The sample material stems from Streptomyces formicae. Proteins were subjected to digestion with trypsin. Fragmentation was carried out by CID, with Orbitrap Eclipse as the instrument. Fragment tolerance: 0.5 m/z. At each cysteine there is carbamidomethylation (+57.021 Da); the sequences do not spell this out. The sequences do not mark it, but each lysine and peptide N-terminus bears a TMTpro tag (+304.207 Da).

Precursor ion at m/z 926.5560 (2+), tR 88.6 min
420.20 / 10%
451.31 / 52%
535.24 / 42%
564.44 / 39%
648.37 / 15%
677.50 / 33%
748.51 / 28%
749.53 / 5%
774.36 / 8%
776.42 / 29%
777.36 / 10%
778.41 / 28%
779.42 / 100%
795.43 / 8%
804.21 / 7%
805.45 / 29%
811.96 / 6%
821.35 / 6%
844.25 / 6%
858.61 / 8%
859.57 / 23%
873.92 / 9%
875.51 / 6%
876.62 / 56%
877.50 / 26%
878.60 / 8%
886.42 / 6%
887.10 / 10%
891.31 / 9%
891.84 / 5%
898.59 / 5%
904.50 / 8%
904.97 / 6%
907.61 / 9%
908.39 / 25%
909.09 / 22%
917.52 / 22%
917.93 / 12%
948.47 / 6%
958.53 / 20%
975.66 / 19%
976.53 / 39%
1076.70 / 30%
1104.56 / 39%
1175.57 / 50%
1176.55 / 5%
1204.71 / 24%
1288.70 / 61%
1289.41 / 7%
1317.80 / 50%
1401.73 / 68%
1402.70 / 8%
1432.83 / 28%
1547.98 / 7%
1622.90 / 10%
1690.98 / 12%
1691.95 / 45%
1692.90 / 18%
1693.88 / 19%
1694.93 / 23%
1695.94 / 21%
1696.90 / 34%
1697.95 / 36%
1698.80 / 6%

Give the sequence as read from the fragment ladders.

The precursor at m/z 926.5560 with charge 2+ has a neutral mass of 1851.097 Da.

y ladder as read from the C-terminus, with water plus a proton (19.018) as the base:
y1 451.31: +432.29 = K(+304.21)
y2 564.44: +113.13 = L/I
y3 677.50: +113.06 = L/I
y4 748.51: +71.01 = A
y5 876.62: +128.11 = Q
y6 975.66: +99.04 = V
y7 1076.70: +101.04 = T
y8 1204.71: +128.01 = Q
y9 1317.80: +113.09 = L/I
y10 1432.83: +115.03 = D
Mass difference, last y ion to MH+: 419.27 = D with the terminal +304.21

b series | from N-terminus | start H+ (1.007):
b1 420.20: +419.19 = D with the terminal +304.21
b2 535.24: +115.04 = D
b3 648.37: +113.13 = L/I
b4 776.42: +128.05 = Q
b6 976.53: +200.11 = a gap (could be A + E, or L/I + S, or T + V, in either order)
b7 1104.56: +128.03 = Q
b8 1175.57: +71.01 = A
b9 1288.70: +113.13 = L/I
b10 1401.73: +113.03 = L/I
From: last b ion; to: whole peptide (MH+ - H2O); difference: 432.36 = K(+304.21)

The assignment is DDLQTVQALLK, and calculation gives its mass as 1851.096 Da. Caveat: nothing in these steps tells L from I.

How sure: 0.99
Assigned peaks:
mz,ion
451.31,y1
564.44,y2
677.50,y3
748.51,y4
876.62,y5
975.66,y6
1076.70,y7
1204.71,y8
1317.80,y9
1432.83,y10
420.20,b1
535.24,b2
648.37,b3
776.42,b4
976.53,b6
1104.56,b7
1175.57,b8
1288.70,b9
1401.73,b10
858.61,y5-H2O
859.57,y5-NH3
958.53,b6-H2O
948.47,a6
917.52,p-H2O 2+
749.53,y4 isotope
777.36,b4 isotope
1176.55,b8 isotope
1402.70,b10 isotope